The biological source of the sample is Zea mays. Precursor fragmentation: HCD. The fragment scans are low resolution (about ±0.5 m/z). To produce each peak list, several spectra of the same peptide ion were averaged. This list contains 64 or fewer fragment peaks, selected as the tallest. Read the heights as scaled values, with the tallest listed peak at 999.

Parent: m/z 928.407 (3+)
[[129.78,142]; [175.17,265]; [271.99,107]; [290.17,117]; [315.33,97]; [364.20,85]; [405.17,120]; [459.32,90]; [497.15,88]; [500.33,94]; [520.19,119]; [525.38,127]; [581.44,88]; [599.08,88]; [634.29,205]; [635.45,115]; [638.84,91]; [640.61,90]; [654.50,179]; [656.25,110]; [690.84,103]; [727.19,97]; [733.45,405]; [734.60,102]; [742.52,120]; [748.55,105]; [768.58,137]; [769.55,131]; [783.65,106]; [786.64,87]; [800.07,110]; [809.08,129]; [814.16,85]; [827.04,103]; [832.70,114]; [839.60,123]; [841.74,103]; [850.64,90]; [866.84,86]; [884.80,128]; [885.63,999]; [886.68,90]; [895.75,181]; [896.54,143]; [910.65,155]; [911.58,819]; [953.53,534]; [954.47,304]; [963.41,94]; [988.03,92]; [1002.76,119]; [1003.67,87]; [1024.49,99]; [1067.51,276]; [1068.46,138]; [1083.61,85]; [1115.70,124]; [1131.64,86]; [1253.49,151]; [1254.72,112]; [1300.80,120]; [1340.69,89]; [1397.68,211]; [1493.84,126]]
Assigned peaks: 175.17 = y1 | 290.17 = y2 | 405.17 = y3 | 520.19 = y4 | 634.29 = y5 | 733.45 = y6 | 953.53 = y8 | 1067.51 = y9 | 1253.49 = y10 | 1340.69 = y11 | 1397.68 = y12 | 315.33 = b3 | 525.38 = b5 | 654.50 = b6 | 768.58 = b7 | 839.60 = b8 | 1083.61 = a11 | 734.60 = y6 iso1 | 954.47 = y8 iso1 | 1068.46 = y9 iso1
Call: SRAPLENANGTM[Oxidation]QGSWNGYVNDDDR
Confidence: 99%